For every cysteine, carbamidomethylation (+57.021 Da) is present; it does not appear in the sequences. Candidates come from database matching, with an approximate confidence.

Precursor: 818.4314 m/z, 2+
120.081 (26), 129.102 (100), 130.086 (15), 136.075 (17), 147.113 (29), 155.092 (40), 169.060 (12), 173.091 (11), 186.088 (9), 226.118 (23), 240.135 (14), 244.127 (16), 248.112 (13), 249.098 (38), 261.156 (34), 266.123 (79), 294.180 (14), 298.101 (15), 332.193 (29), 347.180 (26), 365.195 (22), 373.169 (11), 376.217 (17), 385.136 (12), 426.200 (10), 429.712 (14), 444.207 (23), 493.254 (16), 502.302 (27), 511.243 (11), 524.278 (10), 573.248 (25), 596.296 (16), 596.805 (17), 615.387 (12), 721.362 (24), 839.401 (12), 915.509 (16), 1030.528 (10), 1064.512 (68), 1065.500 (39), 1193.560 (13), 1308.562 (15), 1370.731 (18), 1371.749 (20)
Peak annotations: 147.113 y1 +K, 261.156 y2 +N, 332.193 y3 +A, 502.302 y5 +GL, 615.387 y6 +L, 915.509 y8 +HY, 1030.528 y9 +D, 1370.731 y12 +VQI, 266.123 b2 +HQ, 365.195 b3 +V, 493.254 b4 +Q, 721.362 b6 +ID, 429.712 b7 2+ +H, 511.243 b8 2+ +Y, 596.296 b10 2+ +LG, 129.102 y1-H2O, 130.086 y1-NH3, 244.127 y2-NH3, 248.112 b2-H2O, 249.098 b2-NH3, 347.180 b3-H2O, 186.088 internal-AN, 136.075 immonium Y
Shortlist:
1. HQVQIDHYLGLANK | near certain, 99%
Elemental formula: C73H114N22O21; Calculated monoisotopic mass: 1634.8529 Da; Precursor mass error: -2.8 ppm; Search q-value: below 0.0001; Neutral mass: 1634.848 Da; Order taken from the database: H1-Q2

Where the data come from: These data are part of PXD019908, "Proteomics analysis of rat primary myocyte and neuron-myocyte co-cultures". The sample analysed here came from Rattus norvegicus. Protease used: trypsin. Analysis was carried out on Q Exactive.